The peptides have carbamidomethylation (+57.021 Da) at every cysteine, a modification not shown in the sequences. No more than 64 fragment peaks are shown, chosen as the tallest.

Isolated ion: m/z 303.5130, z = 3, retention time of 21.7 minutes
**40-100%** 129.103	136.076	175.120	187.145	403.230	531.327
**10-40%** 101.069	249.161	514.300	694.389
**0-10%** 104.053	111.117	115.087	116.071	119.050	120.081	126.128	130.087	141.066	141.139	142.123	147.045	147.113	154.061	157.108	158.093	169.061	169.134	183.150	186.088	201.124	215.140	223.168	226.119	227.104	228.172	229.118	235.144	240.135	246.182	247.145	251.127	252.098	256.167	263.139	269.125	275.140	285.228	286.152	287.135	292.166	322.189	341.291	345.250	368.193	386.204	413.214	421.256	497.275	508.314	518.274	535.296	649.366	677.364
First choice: TLYKVER
Chance of being right: 0.95
Could also be: none
PTMs: none | Formula: C41H69N11O12 | Theoretical neutral mass: 907.5127 Da | Precursor error: +4.9 ppm | Share of listed intensity explained: 65% | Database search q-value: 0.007 | Observed mass: 907.517 Da
Labelled peaks: imm. Y = 136.076, y1-H2O = 157.108, y1-NH3 = 158.093, y1 = 175.120, a2 = 187.145, VE-CO internal = 201.124, b2 = 215.140, KV internal = 228.172, VE internal = 229.118, y2-H2O = 286.152, y2-NH3 = 287.135, YK internal = 292.166, y3-NH3 = 386.204, y3 = 403.230, y4-NH3 = 514.300, y4 = 531.327, y5-NH3 = 677.364, y5 = 694.389

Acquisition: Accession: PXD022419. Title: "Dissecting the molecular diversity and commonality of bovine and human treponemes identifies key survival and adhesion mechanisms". Sample details: material: cell pellet. Protease: trypsin. Instrument: Q Exactive.